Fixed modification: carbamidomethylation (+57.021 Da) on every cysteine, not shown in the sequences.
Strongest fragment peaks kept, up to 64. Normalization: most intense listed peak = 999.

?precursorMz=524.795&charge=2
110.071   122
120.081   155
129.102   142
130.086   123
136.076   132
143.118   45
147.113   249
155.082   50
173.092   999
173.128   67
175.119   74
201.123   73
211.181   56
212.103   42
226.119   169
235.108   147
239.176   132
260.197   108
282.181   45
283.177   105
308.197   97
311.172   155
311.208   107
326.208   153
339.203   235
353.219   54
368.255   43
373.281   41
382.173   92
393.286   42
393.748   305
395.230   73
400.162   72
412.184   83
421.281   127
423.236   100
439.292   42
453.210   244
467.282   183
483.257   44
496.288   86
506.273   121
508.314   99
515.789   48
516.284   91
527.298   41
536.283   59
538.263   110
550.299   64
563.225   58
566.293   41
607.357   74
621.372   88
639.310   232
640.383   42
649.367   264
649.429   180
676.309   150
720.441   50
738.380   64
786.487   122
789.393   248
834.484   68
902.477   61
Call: N(+0.98)FHYLLIK - almost certain, 99%
Mods: deamidation on N1
Molecular formula: C52H77N11O12
Calculated monoisotopic mass: 1047.5753 Da
Share of listed intensity explained: 36%
Taxon: Homo sapiens
Neutral mass: 1047.575 Da
Labelled peaks: 110.071 = Imm-H; 120.081 = Imm-F; 129.102 = y1-H2O; 130.086 = y1-NH3; 136.076 = Imm-Y; 147.113 = y1; 235.108 = a2; 260.197 = y2; 373.281 = y3; 393.748 = y6^2; 400.162 = b3; 467.282 = y7^2; 515.789 = parent-H2O^2; 516.284 = parent-NH3^2; 527.298 = internal HYLL; 563.225 = b4; 649.429 = y5; 676.309 = b5; 786.487 = y6; 789.393 = b6; 902.477 = b7

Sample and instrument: Source species: Homo sapiens. Enzymatic digestion was performed using trypsin. Instrument = Orbitrap Fusion Lumos; fragmentation = HCD.